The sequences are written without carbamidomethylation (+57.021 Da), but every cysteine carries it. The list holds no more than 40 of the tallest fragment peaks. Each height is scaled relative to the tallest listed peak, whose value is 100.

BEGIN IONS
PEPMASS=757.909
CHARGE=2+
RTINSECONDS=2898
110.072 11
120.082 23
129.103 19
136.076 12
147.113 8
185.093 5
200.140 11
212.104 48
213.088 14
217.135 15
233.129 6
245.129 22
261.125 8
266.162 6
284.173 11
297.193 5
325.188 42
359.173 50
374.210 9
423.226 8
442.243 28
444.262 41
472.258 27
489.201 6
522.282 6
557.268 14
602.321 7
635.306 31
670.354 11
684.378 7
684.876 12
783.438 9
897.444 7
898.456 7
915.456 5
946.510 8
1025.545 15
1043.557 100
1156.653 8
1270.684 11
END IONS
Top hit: FPNLPYLIDGTHK (0.99)
PTMs: none
Elemental formula: C72H107N17O19
Calculated monoisotopic mass: 1513.7929 Da
Matched intensity: 84%
Bonds covered: 11 of 12
Protein match: Glutathione S-transferase Mu 2 (GSTM2, P28161)
Position in protein: 57-69
Organism: Homo sapiens
Measured neutral mass: 1513.803 Da
Residues whose order the peaks leave open: G10-T11
Peaks accounted for: Imm-H 110.072; Imm-F 120.082; y1-H2O+ 129.103; Imm-Y 136.076; y1+ 147.113; internal PN 212.104; a2+ 217.135; internal PY-CO 233.129; b2+ 245.129; internal PY 261.125; y2-H2O+ 266.162; y2+ 284.173; internal PNL 325.188; b3+ 359.173; internal LPY 374.210; y4+ 442.243; a4+ 444.262; b4+ 472.258; y9++ 522.282; y5+ 557.268; internal PYLID 602.321; y6+ 670.354; y12++ 684.378; y12++ isotope 684.876; y7+ 783.438; y8+ 946.510; y9-H2O+ 1025.545; y9+ 1043.557; y11+ 1270.684

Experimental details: Sample organism: Homo sapiens. The experiment used HCD for fragmentation.